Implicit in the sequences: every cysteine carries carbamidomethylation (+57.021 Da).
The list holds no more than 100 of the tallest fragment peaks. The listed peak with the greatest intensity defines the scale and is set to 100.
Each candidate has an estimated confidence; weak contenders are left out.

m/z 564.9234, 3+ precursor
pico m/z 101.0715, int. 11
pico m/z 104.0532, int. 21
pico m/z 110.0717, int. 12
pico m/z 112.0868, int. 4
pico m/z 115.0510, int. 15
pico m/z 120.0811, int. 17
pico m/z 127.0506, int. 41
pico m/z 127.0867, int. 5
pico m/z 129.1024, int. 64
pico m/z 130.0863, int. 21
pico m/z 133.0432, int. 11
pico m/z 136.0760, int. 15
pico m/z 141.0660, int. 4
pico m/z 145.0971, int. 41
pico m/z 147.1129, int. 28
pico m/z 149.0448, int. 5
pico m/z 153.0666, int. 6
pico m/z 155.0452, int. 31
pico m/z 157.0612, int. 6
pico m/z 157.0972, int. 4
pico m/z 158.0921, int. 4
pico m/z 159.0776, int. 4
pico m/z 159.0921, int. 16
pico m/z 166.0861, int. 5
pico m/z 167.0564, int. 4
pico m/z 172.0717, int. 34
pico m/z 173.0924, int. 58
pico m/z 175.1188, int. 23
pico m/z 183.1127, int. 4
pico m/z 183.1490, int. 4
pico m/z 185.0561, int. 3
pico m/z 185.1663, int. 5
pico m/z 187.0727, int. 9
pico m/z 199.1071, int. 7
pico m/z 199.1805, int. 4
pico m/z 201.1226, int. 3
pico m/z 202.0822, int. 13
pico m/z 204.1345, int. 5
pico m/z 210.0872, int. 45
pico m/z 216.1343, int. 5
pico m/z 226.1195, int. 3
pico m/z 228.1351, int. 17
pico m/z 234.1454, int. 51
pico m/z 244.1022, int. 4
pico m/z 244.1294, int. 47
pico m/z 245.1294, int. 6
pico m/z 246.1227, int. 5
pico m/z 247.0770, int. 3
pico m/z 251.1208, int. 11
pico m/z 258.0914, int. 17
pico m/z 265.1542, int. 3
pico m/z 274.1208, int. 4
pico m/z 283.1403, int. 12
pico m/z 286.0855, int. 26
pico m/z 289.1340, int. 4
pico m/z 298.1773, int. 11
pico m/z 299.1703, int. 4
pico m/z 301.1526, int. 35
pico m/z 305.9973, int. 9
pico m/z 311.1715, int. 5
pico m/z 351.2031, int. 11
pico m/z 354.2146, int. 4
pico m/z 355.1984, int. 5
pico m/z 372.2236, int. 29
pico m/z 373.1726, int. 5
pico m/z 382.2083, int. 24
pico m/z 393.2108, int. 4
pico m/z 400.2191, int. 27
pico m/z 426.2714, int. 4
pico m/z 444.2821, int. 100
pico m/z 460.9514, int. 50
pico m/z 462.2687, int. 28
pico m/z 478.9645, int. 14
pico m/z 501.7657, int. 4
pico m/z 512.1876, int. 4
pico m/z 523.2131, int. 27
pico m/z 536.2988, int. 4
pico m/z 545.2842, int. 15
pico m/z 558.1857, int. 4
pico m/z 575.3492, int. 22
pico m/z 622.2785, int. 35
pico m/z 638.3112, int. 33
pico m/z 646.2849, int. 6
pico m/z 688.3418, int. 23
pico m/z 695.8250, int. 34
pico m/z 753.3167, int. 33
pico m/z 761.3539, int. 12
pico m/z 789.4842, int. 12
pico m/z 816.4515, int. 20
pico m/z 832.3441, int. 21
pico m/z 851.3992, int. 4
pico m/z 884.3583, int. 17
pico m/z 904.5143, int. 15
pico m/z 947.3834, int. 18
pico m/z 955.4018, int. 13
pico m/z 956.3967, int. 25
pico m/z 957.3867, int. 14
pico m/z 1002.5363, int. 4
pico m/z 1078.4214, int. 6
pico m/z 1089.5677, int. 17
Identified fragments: y1 +K 147.1129 | y2 +S 234.1454 | y4 +PL 444.2821 | y6 +ED 688.3418 | y7 +K 816.4515 | y8 +W 1002.5363 | y8++ 501.7657 | y9 +S 1089.5677 | y9++ 545.2842 | y11++ +GE 638.3112 | y12++ +D 695.8250 | y13++ +M 761.3539 | b2 +GN 172.0717 | y1-H2O 129.1024 | y1-NH3 130.0863 | y2-H2O 216.1343 | y4-H2O 426.2714 | y7-NH3++ 400.2191 | b2-NH3 155.0452 | b3-NH3 286.0855 | internal-PLS 298.1773 | internal-KED 373.1726 | M immonium 104.0532 | W immonium 159.0921
Suggested sequence: GNMDGESWKEDPLSK
Conf.: almost certain
Monoisotopic mass: 1691.7461 Da
Error: +1.3 ppm
Matched intensity: 37%
Cleavages seen: 10 of 14
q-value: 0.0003
Organism: Clostridioides difficile
Precursor neutral mass: 1691.748 Da
Residues whose order the peaks leave open: G1-N2, G5-E6, E10-D11, P12-L13
Probable second peptide in the scan: TAAMMVGCMR, charge 2, m/z 564.24; its peaks: b2 173.0924 | y1 175.1188 | b3 244.1294 | y4 523.2131 | y5 622.2785 | y6 753.3167 | y7 884.3583 | y8 955.4018

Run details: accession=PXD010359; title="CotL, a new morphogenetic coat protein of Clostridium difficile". The sample material stems from Clostridioides difficile 630. Experimental condition: strain: 630; material: spores; extract: total spore proteins, urea 8 M. Digest: trypsin. Acquisition details: instrument Q Exactive HF, fragmentation HCD.